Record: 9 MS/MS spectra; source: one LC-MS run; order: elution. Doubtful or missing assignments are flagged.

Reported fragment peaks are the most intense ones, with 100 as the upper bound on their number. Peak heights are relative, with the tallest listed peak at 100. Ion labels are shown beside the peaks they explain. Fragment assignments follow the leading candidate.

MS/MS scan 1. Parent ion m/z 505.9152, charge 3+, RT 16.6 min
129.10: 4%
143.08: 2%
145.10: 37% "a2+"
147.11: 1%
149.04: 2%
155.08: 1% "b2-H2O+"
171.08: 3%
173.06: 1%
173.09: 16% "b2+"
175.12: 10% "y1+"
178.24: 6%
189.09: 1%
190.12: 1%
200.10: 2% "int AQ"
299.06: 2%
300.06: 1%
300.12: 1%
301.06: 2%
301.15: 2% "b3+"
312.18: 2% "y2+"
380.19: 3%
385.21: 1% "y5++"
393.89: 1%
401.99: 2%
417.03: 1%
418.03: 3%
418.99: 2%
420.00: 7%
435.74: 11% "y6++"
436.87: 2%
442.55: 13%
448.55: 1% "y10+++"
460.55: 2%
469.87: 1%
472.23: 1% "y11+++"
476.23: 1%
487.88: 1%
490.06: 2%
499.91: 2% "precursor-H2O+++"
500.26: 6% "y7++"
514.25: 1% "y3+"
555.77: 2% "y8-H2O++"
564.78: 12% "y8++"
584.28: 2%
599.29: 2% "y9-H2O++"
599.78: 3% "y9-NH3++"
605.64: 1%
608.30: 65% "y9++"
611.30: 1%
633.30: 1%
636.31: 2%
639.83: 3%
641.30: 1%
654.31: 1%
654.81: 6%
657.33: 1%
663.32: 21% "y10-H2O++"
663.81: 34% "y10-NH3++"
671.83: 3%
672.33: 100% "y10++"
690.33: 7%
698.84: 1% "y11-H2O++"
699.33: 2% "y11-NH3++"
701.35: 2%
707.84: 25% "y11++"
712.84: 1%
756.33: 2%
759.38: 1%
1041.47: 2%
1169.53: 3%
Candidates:
1) TAQSEETRVW(ox)HR, likely
Precursor neutral mass: 1514.724 Da

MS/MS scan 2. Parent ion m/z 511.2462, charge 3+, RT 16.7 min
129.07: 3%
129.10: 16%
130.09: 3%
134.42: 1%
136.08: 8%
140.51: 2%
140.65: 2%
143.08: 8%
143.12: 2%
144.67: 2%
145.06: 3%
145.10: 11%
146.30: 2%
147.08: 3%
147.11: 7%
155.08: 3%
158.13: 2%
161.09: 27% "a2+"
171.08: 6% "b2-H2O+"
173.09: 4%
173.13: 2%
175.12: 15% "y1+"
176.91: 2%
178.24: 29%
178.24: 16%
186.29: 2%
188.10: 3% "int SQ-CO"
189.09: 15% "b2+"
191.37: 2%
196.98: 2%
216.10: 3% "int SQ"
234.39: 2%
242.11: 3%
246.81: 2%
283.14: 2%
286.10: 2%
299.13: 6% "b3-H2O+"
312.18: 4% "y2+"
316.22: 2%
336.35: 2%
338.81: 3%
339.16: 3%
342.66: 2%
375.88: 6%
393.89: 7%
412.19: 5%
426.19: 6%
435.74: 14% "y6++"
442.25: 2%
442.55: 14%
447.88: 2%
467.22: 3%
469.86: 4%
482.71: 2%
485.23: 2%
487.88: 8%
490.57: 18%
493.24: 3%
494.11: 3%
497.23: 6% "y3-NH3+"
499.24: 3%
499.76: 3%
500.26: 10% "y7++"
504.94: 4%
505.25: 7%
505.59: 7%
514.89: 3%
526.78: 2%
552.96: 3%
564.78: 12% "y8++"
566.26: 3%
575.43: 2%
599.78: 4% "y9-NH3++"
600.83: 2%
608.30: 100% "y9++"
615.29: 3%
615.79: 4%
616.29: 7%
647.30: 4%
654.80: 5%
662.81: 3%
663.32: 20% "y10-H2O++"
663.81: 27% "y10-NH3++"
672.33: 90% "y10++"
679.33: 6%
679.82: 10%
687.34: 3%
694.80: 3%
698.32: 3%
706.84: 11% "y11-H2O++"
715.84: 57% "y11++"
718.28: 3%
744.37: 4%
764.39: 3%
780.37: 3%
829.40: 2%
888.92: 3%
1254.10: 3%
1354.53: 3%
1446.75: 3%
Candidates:
1) TSQSEETRVW(ox)HR, likely
Precursor neutral mass: 1530.717 Da

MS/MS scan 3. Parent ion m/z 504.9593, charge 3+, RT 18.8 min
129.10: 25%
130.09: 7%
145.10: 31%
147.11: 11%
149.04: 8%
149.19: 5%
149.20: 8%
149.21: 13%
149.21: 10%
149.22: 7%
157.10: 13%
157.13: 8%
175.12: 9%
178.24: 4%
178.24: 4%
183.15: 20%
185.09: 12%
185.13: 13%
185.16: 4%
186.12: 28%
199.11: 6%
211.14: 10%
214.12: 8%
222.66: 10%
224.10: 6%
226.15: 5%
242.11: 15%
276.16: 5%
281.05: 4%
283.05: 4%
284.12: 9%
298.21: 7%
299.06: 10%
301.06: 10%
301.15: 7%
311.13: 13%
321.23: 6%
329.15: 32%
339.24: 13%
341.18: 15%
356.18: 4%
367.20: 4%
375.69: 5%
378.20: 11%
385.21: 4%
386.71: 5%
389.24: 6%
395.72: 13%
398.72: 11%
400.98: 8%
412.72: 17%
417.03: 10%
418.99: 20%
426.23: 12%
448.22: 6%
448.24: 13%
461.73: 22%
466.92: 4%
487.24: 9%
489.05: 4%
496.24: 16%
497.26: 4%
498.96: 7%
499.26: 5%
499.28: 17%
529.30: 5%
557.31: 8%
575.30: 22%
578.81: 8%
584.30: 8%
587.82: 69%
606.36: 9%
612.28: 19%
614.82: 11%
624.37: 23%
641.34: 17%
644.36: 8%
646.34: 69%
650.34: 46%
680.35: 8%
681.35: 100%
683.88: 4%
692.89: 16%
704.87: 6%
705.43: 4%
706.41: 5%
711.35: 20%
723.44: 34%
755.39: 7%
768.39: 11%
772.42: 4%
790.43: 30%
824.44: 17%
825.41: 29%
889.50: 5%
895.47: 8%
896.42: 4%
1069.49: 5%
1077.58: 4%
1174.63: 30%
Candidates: no peptide assigned
Precursor neutral mass: 1511.856 Da

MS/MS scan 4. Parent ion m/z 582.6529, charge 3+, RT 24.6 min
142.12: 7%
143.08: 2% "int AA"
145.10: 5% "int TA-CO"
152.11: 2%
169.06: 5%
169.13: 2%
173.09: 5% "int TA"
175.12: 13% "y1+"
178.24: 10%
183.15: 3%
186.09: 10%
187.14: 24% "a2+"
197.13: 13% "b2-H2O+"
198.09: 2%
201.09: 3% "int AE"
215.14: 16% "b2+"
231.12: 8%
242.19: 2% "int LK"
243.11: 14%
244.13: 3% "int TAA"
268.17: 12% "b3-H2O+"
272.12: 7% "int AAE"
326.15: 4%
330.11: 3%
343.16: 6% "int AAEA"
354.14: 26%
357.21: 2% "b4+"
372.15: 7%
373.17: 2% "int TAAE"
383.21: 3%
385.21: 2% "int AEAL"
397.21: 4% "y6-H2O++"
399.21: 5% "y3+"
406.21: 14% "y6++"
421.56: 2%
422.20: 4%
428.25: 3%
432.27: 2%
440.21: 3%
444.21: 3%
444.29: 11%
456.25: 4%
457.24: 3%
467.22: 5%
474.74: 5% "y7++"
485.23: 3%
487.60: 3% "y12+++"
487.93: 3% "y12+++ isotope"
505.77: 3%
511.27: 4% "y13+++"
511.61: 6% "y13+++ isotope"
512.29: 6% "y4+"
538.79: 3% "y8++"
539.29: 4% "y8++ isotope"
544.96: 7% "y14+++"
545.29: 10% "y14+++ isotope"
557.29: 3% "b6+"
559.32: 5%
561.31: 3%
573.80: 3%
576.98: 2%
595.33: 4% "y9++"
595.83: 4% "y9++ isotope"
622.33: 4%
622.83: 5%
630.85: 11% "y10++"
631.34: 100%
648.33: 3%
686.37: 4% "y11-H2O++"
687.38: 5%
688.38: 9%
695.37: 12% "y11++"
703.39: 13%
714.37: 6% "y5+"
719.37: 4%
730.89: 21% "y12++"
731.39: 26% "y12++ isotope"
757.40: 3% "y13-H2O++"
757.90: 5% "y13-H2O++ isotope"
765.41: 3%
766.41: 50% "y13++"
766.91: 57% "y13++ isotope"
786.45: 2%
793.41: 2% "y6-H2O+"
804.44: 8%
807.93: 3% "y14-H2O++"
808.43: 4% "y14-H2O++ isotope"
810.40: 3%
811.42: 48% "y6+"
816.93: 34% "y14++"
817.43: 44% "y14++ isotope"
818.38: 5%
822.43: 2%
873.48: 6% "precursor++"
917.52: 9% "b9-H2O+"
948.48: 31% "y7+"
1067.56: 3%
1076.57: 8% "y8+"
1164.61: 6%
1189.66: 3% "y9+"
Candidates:
1) ITAAEALKHPW(ox)ISHR, probable
Formula: C79H124N24O21 | Monoisotopic mass: 1744.9373 Da | Error: -0.2 ppm | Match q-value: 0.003 | Protein's organism: Homo sapiens | Precursor neutral mass: 1744.937 Da

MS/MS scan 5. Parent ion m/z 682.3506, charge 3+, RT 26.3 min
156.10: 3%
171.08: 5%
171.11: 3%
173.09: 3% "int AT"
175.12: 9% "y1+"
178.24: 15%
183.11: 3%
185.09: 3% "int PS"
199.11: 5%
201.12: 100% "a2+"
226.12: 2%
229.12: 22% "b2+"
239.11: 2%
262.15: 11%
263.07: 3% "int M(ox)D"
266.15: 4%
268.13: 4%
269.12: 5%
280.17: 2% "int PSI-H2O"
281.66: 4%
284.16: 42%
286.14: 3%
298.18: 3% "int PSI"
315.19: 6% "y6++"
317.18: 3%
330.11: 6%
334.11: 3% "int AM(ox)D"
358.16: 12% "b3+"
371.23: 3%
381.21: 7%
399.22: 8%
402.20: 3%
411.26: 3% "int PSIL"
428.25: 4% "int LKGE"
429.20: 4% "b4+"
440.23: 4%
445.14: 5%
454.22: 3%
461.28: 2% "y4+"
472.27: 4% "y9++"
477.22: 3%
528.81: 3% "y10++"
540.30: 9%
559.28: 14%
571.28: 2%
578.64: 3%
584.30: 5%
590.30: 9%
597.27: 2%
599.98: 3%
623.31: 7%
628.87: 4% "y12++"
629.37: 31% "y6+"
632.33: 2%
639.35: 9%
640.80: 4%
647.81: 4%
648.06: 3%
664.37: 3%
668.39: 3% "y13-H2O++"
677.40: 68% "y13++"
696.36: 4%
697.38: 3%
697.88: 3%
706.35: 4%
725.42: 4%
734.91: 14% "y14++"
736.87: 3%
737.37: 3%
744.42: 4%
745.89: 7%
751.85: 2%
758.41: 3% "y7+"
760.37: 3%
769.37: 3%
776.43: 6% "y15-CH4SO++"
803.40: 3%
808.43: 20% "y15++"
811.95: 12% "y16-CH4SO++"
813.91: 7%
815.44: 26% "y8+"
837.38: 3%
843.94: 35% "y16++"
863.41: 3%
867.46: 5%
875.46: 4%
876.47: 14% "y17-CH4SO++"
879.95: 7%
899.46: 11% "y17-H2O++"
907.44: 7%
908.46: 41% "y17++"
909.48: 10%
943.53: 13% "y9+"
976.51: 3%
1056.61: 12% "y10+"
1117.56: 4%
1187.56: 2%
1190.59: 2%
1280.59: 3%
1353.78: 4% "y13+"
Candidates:
1) DIEAM(ox)DPSILKGEPATGKR via the M+1 peak, confident
Formula: C86H146N24O31S | Monoisotopic mass: 2043.0307 Da | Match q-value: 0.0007 | Protein's organism: Homo sapiens | Precursor neutral mass: 2044.030 Da (M+1 peak)

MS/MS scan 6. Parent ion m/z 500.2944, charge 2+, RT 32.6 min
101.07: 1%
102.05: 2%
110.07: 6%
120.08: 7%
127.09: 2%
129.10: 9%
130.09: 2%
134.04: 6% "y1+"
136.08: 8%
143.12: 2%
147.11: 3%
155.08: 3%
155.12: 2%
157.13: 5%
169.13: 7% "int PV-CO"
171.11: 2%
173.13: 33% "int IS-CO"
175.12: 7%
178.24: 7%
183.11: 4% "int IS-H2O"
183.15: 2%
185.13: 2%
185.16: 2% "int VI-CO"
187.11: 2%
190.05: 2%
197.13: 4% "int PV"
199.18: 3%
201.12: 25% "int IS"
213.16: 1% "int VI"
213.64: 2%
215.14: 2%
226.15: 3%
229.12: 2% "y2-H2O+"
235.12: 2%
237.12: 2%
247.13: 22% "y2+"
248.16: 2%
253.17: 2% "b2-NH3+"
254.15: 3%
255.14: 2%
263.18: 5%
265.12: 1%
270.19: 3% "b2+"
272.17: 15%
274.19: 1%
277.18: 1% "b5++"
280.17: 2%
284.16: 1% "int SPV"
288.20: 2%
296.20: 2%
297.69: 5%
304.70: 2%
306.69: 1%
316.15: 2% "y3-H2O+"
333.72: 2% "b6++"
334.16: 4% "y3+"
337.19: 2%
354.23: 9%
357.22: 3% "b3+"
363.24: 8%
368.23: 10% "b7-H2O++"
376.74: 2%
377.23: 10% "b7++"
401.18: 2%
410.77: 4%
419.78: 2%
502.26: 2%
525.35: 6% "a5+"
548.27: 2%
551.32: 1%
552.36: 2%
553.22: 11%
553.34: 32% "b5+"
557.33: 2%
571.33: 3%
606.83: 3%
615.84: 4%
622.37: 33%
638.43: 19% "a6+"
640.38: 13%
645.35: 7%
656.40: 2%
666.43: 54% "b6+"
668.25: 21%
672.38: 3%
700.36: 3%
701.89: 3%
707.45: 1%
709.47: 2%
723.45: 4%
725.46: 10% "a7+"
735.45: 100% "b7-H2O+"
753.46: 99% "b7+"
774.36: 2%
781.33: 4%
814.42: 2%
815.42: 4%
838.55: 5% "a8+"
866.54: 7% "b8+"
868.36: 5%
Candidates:
1) LRSPVISID, confident
Formula: C44H78N12O14 | Monoisotopic mass: 998.5760 Da | Error: -1.8 ppm | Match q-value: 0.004 | Protein's organism: Homo sapiens | Precursor neutral mass: 998.574 Da

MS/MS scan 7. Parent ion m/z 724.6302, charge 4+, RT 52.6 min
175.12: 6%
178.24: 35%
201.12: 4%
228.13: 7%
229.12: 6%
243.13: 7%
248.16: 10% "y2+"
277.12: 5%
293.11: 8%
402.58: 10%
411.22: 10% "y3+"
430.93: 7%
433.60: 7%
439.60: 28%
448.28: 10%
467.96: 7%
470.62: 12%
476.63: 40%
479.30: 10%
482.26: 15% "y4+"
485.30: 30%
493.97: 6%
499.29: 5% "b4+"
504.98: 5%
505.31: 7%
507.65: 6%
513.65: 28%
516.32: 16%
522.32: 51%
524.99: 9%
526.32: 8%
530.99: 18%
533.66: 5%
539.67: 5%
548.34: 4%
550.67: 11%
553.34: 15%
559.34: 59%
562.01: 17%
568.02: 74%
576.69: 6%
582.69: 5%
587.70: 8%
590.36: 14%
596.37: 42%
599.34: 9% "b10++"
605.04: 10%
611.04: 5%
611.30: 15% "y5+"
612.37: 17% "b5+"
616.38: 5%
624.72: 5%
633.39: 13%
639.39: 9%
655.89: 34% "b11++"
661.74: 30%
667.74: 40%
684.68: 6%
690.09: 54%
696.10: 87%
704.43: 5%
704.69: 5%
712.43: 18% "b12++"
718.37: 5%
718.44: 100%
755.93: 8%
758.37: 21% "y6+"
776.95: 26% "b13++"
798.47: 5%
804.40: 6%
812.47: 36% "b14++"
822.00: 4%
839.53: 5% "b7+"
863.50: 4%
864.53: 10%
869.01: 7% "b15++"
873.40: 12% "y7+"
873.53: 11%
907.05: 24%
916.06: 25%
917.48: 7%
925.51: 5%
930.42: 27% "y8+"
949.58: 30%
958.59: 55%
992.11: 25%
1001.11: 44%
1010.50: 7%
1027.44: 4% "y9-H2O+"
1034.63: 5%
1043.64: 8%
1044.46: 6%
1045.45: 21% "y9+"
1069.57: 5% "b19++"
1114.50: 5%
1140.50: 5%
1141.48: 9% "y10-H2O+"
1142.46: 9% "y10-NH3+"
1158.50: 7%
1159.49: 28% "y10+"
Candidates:
1) KQEIIKVTEQLIEAINN(deam)GDFEAYTK, probable
2) KQEIIKVTEQLIEAIN(deam)NGDFEAYTK, unlikely
Formula: C129H207N31O44 | Monoisotopic mass: 2894.4913 Da | Error: +0.1 ppm | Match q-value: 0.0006 | Protein's organism: Homo sapiens | Precursor neutral mass: 2894.492 Da

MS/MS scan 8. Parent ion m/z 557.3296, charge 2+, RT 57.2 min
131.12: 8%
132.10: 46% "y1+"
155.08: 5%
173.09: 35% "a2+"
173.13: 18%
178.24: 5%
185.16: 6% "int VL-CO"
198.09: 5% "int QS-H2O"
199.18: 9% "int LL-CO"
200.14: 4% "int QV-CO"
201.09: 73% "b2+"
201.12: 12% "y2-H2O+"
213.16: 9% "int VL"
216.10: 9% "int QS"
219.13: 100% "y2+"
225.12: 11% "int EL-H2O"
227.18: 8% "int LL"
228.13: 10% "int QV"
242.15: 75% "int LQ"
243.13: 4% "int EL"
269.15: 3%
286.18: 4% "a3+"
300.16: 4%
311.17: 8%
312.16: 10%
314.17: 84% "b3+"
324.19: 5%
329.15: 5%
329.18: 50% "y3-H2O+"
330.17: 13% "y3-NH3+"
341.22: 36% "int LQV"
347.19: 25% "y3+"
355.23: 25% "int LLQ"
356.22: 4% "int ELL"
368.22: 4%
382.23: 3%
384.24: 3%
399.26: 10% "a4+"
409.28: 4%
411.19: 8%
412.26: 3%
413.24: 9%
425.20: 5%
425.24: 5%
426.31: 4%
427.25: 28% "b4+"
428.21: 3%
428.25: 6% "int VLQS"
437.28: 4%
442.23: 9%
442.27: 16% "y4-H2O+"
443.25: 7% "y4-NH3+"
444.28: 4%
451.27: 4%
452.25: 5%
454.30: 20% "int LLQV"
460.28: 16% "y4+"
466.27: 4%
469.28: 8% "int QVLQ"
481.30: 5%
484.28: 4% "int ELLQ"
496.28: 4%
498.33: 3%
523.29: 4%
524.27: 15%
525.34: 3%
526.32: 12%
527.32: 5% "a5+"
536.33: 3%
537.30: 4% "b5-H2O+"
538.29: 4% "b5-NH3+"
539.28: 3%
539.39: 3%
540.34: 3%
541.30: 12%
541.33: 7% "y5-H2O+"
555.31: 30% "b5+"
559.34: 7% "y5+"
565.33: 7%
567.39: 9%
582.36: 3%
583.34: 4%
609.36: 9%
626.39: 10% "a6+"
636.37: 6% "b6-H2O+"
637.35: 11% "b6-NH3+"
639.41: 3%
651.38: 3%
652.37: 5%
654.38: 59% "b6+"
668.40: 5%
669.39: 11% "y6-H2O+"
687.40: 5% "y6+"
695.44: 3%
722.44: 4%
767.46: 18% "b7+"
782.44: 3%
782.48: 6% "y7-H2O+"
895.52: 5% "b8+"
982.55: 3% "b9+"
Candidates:
1) AELLQVLQSL, confident
Formula: C50H88N12O16 | Monoisotopic mass: 1112.6441 Da | Error: +0.5 ppm | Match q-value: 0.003 | Protein's organism: Homo sapiens | Precursor neutral mass: 1112.645 Da

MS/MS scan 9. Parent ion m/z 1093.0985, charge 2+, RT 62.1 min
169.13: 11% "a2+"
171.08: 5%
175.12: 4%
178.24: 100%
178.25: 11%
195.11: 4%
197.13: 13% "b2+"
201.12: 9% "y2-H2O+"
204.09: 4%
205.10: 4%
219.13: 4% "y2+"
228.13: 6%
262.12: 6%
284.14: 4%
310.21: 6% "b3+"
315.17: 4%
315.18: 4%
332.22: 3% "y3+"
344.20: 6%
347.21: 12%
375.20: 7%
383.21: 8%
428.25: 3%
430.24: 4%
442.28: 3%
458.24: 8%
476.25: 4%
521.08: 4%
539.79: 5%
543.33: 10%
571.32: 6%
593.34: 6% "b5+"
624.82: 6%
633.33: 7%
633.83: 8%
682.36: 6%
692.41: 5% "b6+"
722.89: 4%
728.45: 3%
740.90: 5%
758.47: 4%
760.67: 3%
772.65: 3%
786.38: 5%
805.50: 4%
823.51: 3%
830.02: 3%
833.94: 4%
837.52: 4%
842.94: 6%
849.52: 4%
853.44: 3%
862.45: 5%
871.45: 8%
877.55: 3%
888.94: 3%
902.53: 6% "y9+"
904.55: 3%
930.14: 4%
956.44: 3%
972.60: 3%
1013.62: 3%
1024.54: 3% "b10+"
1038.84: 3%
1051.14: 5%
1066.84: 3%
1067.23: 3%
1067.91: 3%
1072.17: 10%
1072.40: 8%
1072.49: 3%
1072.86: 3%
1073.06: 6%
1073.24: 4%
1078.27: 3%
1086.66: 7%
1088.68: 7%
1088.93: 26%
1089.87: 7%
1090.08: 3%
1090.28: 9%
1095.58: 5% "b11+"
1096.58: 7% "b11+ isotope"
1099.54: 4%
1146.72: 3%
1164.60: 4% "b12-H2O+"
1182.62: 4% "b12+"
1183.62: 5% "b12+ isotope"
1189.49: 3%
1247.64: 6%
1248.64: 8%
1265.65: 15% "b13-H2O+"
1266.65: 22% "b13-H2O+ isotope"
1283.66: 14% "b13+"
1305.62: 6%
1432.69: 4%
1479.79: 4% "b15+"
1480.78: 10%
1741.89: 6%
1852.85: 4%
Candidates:
1) VPIPWVSGTSASTPVFGGILSL, confident
Formula: C103H161N23O29 | Monoisotopic mass: 2184.1831 Da | Error: -0.3 ppm | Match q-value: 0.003 | Protein's organism: Homo sapiens | Precursor neutral mass: 2184.182 Da

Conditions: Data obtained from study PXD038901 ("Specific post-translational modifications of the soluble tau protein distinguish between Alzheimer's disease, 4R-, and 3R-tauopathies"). The sample is from Homo sapiens. Experimental condition: material: post mortem brain cortex. Digestion enzyme: trypsin. The spectra come from Orbitrap Fusion Lumos, and fragmentation was by HCD.